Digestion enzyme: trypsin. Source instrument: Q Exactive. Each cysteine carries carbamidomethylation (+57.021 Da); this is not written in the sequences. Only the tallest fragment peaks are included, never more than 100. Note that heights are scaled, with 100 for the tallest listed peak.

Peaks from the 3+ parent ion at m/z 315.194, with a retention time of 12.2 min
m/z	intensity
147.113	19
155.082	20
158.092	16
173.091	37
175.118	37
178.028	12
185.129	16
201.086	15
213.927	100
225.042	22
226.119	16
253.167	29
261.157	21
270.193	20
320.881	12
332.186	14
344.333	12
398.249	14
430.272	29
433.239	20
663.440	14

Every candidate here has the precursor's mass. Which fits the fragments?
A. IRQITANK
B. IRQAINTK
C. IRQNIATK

A, i.e. IRQITANK.

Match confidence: secure
Peaks accounted for:
- y1, 147.113
- b2-NH3, 253.167
- y2, 261.157
- b2, 270.193
- b3, 398.249
- y4, 433.239